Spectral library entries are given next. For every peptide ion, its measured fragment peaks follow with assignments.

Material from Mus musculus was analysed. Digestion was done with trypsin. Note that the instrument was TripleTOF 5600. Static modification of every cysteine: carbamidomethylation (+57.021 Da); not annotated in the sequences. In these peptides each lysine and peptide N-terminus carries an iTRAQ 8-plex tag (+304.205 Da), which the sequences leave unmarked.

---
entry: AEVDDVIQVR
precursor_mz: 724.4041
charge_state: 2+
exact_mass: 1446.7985
masses: [141.100, 143.109, 145.098, 145.109, 147.113, 158.095, 160.088, 162.093, 162.102, 163.116, 166.104, 175.120, 188.153, 201.183, 203.183, 219.190, 257.166, 274.189, 305.215, 317.195, 323.225, 330.128, 341.223, 375.251, 376.238, 376.253, 385.221, 402.249, 429.199, 451.314, 471.168, 473.166, 473.186, 477.298, 505.292, 507.160, 512.215, 515.325, 515.338, 530.217, 549.381, 604.367, 614.397, 614.446, 616.243, 618.458, 620.451, 622.459, 624.181, 629.285, 632.308, 712.395, 715.401, 719.372, 719.401, 729.419, 729.447, 771.322, 834.407, 834.429, 834.454, 844.371, 844.446, 844.470, 856.470, 885.370, 933.462, 933.485, 933.516, 943.495, 943.518, 943.539, 1046.570, 1054.531, 1072.556, 1072.578, 1072.592, 1125.604, 1143.601, 1143.627, 1143.682, 1145.602, 1174.606, 1225.608, 1227.604, 1229.598, 1229.630, 1229.671, 1230.583, 1269.674, 1273.702, 1287.643, 1287.683, 1287.714, 1299.682, 1301.732, 1305.695, 1445.979, 1447.566, 1447.799]
heights: [16, 67, 30, 19, 23, 23, 108, 25, 18, 17, 22, 89, 21, 120, 28, 64, 21, 29, 27, 19, 51, 46, 18, 18, 51, 91, 31, 28, 18, 22, 50, 29, 17, 21, 115, 16, 26, 29, 17, 21, 18, 30, 260, 23, 18, 41, 58, 36, 26, 19, 17, 32, 26, 35, 25, 179, 58, 21, 139, 32, 23, 34, 50, 44, 23, 25, 30, 64, 17, 21, 94, 36, 39, 21, 143, 63, 22, 27, 469, 107, 34, 20, 19, 21, 21, 90, 70, 17, 18, 25, 18, 23, 49, 47, 18, 19, 136, 22, 21, 999]
ann: [null, null, null, null, null, "y1-NH3", null, null, null, null, null, "y1", null, null, null, null, null, "y2", "whole tag", null, null, "internal VDD", null, null, null, "b1", "y3-NH3", "y3", "internal VDDV", null, null, null, null, "a2", "b2", null, null, "y4", null, null, null, "b3", "y5", null, null, null, null, null, null, null, null, "y6-NH3", "precursor-H2O^2", null, "b4", "y6", null, null, "b5", null, null, null, "y7", null, null, null, null, "b6", null, null, "y8", null, "b7", null, "y9", null, null, null, null, null, null, null, "b8", null, null, null, null, null, null, null, "b9", null, null, null, null, null, null, null, null, "precursor"]
Confidence: 0.99

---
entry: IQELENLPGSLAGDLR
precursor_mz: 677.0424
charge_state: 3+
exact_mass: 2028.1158
masses: [102.055, 112.085, 129.114, 136.075, 141.090, 141.101, 143.098, 145.101, 147.109, 155.079, 158.079, 158.092, 159.099, 162.096, 171.060, 175.117, 183.111, 199.074, 200.137, 201.121, 201.184, 203.183, 205.191, 219.190, 224.108, 225.123, 226.081, 228.137, 242.112, 243.135, 244.089, 244.102, 255.086, 257.094, 258.114, 271.172, 288.203, 304.225, 305.211, 309.188, 312.155, 329.184, 337.186, 340.190, 357.132, 357.176, 376.245, 390.296, 404.275, 417.305, 418.293, 440.167, 443.217, 443.246, 451.318, 460.251, 470.257, 501.241, 507.281, 516.249, 518.355, 531.289, 546.351, 546.376, 550.388, 564.305, 577.292, 578.302, 598.288, 606.403, 644.372, 647.415, 649.398, 674.400, 675.391, 675.410, 731.409, 760.480, 771.402, 771.464, 788.424, 788.472, 788.495, 848.466, 885.447, 885.476, 886.506, 889.534, 917.513, 917.551, 1003.547, 1014.548, 1031.550, 1031.575, 1031.625, 1069.534, 1112.609, 1144.605, 1144.650, 1272.687]
heights: [56, 51, 51, 136, 111, 79, 107, 85, 102, 137, 57, 85, 51, 68, 146, 326, 62, 68, 50, 68, 119, 102, 48, 51, 56, 62, 96, 73, 199, 79, 90, 56, 85, 56, 68, 51, 620, 79, 262, 82, 62, 68, 51, 51, 62, 62, 107, 90, 90, 56, 552, 148, 62, 56, 200, 101, 50, 51, 57, 52, 61, 163, 236, 101, 52, 86, 56, 73, 79, 48, 100, 69, 51, 73, 489, 296, 139, 90, 62, 56, 312, 193, 181, 101, 319, 999, 68, 51, 198, 142, 65, 68, 194, 427, 51, 52, 85, 51, 115, 52]
ann: ["E immonium", null, "R immonium", null, null, null, null, null, null, null, null, "y1-NH3", null, null, null, "y1", "internal SL-H2O", null, null, "internal SL", null, null, null, null, null, "internal EL-H2O", null, null, "internal PGS", "internal EL", null, null, null, null, null, "y2-NH3", "y2", null, "whole tag", null, null, "internal GSLA", null, null, null, "internal LEN", null, "a1", null, null, "b1", null, "y4-NH3", "y9^2", null, "y4", "internal LENL", null, null, null, "a2", "y5", "b2", null, null, null, null, null, null, null, "y6", "a3", null, null, "b3", null, "y7", null, "y8-NH3", "b4-NH3", "y8", "b4", null, null, null, "y9", null, "a5", "b5", null, null, "b6-NH3", null, "b6", null, null, "y11", null, "b7", null]
Confidence: 0.99

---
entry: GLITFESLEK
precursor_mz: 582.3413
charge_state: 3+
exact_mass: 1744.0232
masses: [103.055, 129.104, 136.077, 139.088, 141.099, 143.102, 145.107, 147.110, 149.119, 159.108, 160.088, 173.130, 185.093, 197.131, 199.071, 201.107, 201.123, 201.184, 203.184, 205.192, 207.113, 213.089, 213.115, 215.122, 215.141, 219.194, 221.093, 221.130, 221.194, 223.202, 231.122, 233.133, 240.136, 249.126, 258.147, 277.118, 304.227, 305.210, 345.228, 346.140, 361.233, 362.232, 378.171, 390.302, 403.197, 417.305, 418.296, 447.322, 450.314, 451.316, 452.335, 461.302, 474.325, 475.315, 476.330, 530.355, 547.361, 548.370, 548.373, 549.365, 553.367, 560.407, 562.352, 580.358, 580.380, 588.401, 637.374, 638.381, 638.419, 645.416, 663.389, 663.409, 671.431, 671.434, 671.460, 689.446, 693.437, 693.458, 723.468, 723.487, 751.463, 760.445, 762.459, 780.475, 808.488, 818.507, 820.483, 820.513, 821.499, 836.511, 838.488, 838.519, 909.509, 957.574, 965.558, 967.568, 1034.570, 1034.609, 1052.578, 1052.617]
heights: [81, 48, 131, 52, 202, 215, 197, 155, 46, 53, 48, 117, 194, 38, 41, 47, 53, 444, 209, 78, 37, 237, 36, 81, 37, 282, 33, 138, 150, 70, 44, 59, 88, 95, 41, 57, 80, 301, 43, 76, 40, 489, 33, 119, 60, 53, 703, 302, 37, 721, 38, 44, 36, 652, 47, 45, 66, 999, 174, 88, 69, 90, 142, 291, 101, 449, 36, 551, 34, 63, 38, 37, 64, 465, 58, 395, 52, 60, 81, 33, 191, 154, 33, 178, 34, 37, 326, 82, 57, 99, 147, 62, 49, 36, 74, 53, 120, 80, 43, 37]
ann: [null, null, null, null, null, null, null, null, null, null, null, null, null, null, null, null, null, null, null, null, null, null, null, null, null, null, null, null, null, null, null, null, null, null, null, null, null, "whole tag", null, null, null, "b1", null, null, null, null, null, "a2", null, "y1", null, null, null, "b2", null, null, null, null, null, null, null, "a3", "y2-H2O", "y2", null, "b3", null, null, null, null, null, null, null, "b4-H2O", null, "b4", "y3", null, null, null, null, null, "y4-H2O", "y4", null, "b5-H2O", null, null, null, "b5", null, null, "y5", null, "b6", null, "b7-H2O", null, "b7", null]
Confidence: 0.90

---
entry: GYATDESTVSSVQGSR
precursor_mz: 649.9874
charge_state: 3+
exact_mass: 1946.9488
masses: [101.071, 102.055, 136.077, 141.100, 143.104, 145.099, 145.109, 153.070, 155.079, 158.081, 158.092, 159.111, 160.088, 162.093, 163.111, 171.077, 173.128, 175.119, 181.061, 187.108, 189.086, 199.073, 201.179, 203.188, 217.083, 219.196, 245.077, 252.132, 254.121, 256.129, 302.151, 305.215, 314.098, 319.171, 323.216, 346.120, 362.233, 399.155, 402.196, 412.196, 413.175, 430.205, 447.225, 447.246, 496.300, 497.285, 497.304, 497.321, 525.298, 546.297, 568.324, 568.355, 595.331, 596.333, 633.330, 653.356, 674.360, 679.343, 679.367, 679.386, 684.341, 690.358, 697.369, 697.394, 702.347, 703.330, 720.341, 720.368, 720.414, 794.395, 802.407, 812.373, 812.399, 812.420, 813.439, 819.436, 902.470, 920.473, 920.502, 923.443, 941.442, 941.479, 971.474, 971.509, 990.475, 1007.508, 1007.543, 1010.440, 1010.459, 1010.494, 1028.453, 1028.492, 1067.521, 1085.515, 1093.503, 1111.493, 1111.523, 1112.553, 1129.513, 1251.594]
heights: [30, 41, 62, 32, 67, 32, 30, 30, 51, 131, 60, 57, 546, 73, 43, 59, 54, 115, 38, 59, 30, 54, 84, 27, 117, 71, 86, 32, 28, 54, 43, 30, 35, 88, 33, 35, 315, 34, 30, 57, 46, 95, 125, 90, 30, 59, 165, 27, 433, 147, 38, 41, 38, 317, 272, 40, 34, 30, 62, 34, 44, 38, 136, 78, 89, 30, 244, 999, 30, 28, 40, 47, 309, 279, 32, 241, 27, 75, 49, 28, 162, 79, 30, 59, 30, 62, 49, 62, 48, 145, 31, 78, 30, 30, 73, 113, 111, 35, 43, 27]
ann: ["Q immonium", "E immonium", "Y immonium", null, null, null, null, null, null, null, "y1-NH3", "internal VS-CO", "y3^2", null, null, "internal ST-H2O", null, "y1", null, "internal VS", "internal ST", "internal TD-H2O", null, null, "internal TD", null, "internal DE", null, null, null, "y3-NH3", null, null, "y3", null, "internal TDE", "b1", null, "internal SSVQ", null, null, "y4-NH3", "y4", null, null, null, "a2", null, "b2", "y5", null, null, null, "b3", "y6", null, null, null, "b4-H2O", null, null, null, null, "b4", "y7-H2O", "y7-NH3", null, "y7", null, "b5-H2O", "y8-NH3", null, "b5", null, null, "y8", "y9-H2O", "y9", null, "b6-H2O", "b6", null, null, null, "y10-NH3", "y10", null, null, "b7-H2O", null, null, "b7", null, null, null, null, "b8-H2O", null, "b8", "y12"]
Confidence: 0.99